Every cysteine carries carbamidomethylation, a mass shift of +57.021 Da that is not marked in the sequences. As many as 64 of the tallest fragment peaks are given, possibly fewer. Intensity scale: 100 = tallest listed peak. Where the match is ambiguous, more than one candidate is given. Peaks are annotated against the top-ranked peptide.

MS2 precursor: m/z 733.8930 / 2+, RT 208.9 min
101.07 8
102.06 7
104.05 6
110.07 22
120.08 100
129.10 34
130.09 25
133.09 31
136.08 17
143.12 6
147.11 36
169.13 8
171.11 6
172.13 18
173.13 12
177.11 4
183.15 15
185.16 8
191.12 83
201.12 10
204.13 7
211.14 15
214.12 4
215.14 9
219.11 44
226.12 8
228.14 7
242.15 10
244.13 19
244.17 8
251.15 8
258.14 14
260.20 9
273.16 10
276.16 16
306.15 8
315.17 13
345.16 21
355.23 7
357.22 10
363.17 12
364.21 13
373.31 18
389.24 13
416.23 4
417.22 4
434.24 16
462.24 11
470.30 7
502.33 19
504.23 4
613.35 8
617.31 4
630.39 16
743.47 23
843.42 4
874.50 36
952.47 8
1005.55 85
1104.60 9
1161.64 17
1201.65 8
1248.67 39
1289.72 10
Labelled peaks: 147.11 = y1 +K; 276.16 = y2 +E; 389.24 = y3 +L; 502.33 = y4 +L; 874.50 = y7 +MLQ; 1005.55 = y8 +M; 1161.64 = y10 +GV; 1248.67 = y11 +S; 219.11 = b2 +AF; 306.15 = b3 +S; 363.17 = b4 +G; 462.24 = b5 +V; 129.10 = y1-H2O; 130.09 = y1-NH3; 258.14 = y2-H2O; 613.35 = y5-NH3; 345.16 = b4-H2O; 191.12 = a2; 434.24 = a5; 226.12 = int(SGV-H2O); 242.15 = int(LQ); 244.13 = int(SGV); 355.23 = int(LQL); 504.23 = int(MMLQ); 101.07 = imm Q; 102.06 = imm E; 104.05 = imm M; 120.08 = imm F
Assignment: AFSGVMMLQLLEK (very high, 99%)
Modified residues: none
Elemental formula: C66H111N15O18S2
Calculated monoisotopic mass: 1465.7673 Da
Precursor mass error: +2.8 ppm
Explained intensity: 65%
Taxon: Homo sapiens
Neutral mass: 1465.771 Da

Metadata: Organism of origin: Homo sapiens. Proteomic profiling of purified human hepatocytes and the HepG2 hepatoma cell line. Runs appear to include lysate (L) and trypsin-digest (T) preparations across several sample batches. Tandem mass spectra were obtained by HCD.